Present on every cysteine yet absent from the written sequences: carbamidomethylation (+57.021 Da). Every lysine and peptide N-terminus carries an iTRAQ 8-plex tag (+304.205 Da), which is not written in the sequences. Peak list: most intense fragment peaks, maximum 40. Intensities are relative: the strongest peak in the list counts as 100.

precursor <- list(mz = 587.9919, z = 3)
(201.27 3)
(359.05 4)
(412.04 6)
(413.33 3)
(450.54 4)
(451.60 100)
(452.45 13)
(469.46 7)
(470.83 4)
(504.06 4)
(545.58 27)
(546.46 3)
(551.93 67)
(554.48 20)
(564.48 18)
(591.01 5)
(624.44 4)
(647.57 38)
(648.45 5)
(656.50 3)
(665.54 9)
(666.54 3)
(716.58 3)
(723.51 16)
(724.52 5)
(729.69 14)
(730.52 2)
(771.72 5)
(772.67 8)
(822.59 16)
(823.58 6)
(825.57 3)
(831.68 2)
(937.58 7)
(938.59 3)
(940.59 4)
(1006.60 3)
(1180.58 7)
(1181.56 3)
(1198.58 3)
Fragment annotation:
y1 +K	451.60
y2 +L	564.48
y3 +T	665.54
y4 +C	825.57
y4^2+	413.33
y5 +D	940.59
y5^2+	470.83
b3 +FGD	624.44
b4 +V	723.51
b5 +V	822.59
b5^2+	412.04
b6 +D	937.58
b6^2+	469.46
b8 +CT	1198.58
b8-H2O	1180.58
b8-H2O^2+	591.01
b9-H2O^2+ or y3-H2O	647.57
y3 M+1	666.54
b4 M+1	724.52
b5 M+1	823.58
b6 M+1	938.59
b8-H2O M+1	1181.56
Leading candidate: FGDVVDCTLK (0.99)
Modifications: only the fixed ones | Formula: C64[13C]14H128N18[15N]2O23S | Calculated monoisotopic mass: 1760.9592 Da | Explained intensity: 59% | Precursor neutral mass: 1760.954 Da

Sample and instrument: The origin of the sample is Rattus rattus. Sample details: material: INS-1E insulinoma cells; strain: INS-1E. Proteins were subjected to digestion with trypsin. Fragmentation was carried out by CID, with LTQ Orbitrap Velos as the instrument. Fragment m/z values are accurate only to about 0.5.